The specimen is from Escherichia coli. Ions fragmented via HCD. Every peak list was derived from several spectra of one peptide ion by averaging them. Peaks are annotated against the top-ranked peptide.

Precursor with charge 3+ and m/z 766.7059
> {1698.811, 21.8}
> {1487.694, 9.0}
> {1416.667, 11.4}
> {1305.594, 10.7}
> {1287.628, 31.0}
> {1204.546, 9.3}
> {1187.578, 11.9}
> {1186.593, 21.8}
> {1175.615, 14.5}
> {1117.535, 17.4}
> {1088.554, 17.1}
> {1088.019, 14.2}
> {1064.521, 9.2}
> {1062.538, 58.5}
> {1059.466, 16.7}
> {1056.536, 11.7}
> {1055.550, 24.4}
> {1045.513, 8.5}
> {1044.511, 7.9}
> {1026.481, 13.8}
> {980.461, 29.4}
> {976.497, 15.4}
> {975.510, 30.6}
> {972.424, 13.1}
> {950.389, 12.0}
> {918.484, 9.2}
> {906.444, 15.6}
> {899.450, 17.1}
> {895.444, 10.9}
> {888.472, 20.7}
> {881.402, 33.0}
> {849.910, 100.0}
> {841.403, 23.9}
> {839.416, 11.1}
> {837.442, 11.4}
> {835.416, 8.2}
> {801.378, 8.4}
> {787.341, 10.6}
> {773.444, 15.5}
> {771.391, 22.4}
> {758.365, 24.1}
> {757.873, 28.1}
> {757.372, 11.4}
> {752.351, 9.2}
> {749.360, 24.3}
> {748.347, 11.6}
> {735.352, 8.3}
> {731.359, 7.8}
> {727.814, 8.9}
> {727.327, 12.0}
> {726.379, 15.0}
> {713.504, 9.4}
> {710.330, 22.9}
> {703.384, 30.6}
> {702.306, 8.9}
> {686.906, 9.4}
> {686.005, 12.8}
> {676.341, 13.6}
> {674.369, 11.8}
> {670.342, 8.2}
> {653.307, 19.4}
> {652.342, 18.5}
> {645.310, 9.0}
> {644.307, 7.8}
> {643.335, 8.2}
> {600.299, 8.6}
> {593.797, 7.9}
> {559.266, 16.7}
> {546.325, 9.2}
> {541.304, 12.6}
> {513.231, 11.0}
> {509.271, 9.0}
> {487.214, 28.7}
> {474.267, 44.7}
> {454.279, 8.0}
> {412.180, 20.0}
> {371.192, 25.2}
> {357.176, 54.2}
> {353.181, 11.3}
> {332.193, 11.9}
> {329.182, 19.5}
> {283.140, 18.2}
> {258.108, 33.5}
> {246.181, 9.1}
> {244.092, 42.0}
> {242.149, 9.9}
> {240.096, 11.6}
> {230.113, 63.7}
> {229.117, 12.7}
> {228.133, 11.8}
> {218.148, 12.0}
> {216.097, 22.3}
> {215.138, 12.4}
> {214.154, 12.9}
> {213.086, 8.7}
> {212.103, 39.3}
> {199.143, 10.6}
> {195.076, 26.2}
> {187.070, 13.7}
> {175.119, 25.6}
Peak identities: 849.910 y(15)++; 230.113 b(2); 212.103 b(2)-H2O; 1287.628 y(11); 487.214 b(4); 371.192 internal QEI; 1055.550 y(9); 841.403 y(15)-NH3++; 771.391 y(7); 1186.593 y(10); 1698.811 y(15); 412.180 internal PNAE; 653.307 y(6)-NH3; 652.342 y(6)-H2O; 283.140 internal PNA; 899.450 y(8); 906.444 y(16)++; 1026.481 y(18)-NH3++; 541.304 y(5); 1187.578 y(10) 13C; 1056.536 y(9) 13C; 1416.667 y(12); 353.181 internal QEI-H2O; 513.231 internal PNAET; 246.181 y(2); 1487.694 y(13); 213.086 b(2)-NH3; 600.299 b(5); 801.378 y(14)++; 735.352 y(13)-H2O++; 670.342 y(6); 454.279 y(4); 593.797 y(10)++; 644.307 y(11)++
Likeliest peptide: TQQEIPNAETMK[Formyl]QTESHAVK
Probability: 99%
Modifications: formylation on K12
Elemental formula: C95H156N28O36S
Cleavages seen: 15 of 19
Protein: Uridine phosphorylase (udp, P12758)
Location: 224-243
Protein's organism: Escherichia coli
Residues whose order the peaks leave open: T1-Q2, Q3-E4, H17-A18, V19-K20